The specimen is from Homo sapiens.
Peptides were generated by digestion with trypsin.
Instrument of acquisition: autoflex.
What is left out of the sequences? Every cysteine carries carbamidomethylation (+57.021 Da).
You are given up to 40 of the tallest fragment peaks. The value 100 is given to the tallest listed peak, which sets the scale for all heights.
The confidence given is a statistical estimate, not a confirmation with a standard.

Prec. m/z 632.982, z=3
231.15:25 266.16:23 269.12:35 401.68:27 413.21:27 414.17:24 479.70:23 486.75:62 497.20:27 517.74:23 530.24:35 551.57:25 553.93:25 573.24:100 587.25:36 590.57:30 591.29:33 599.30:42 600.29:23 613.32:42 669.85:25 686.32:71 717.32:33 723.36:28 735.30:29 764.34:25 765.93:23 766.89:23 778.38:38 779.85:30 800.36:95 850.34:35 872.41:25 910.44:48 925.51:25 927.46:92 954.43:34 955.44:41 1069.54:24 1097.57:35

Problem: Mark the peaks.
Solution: 413.21: y3+ | 573.24: y4+ | 613.32: y10++ | 669.85: y11++ | 686.32: y5+ | 778.38: y13++ | 800.36: b8+ | 910.44: y7-NH3+ | 927.46: y7+ | 1097.57: y9+

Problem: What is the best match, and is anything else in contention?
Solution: AAAQGCLQAVQILCEHK (confidence 99%)

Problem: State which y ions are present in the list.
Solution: y3, y4, y5, y7, y9, y10, y11 and y13.

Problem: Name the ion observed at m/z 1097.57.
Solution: m/z 1097.57 is y9+: the last 9 residues (AVQILCEHK), charge 1+.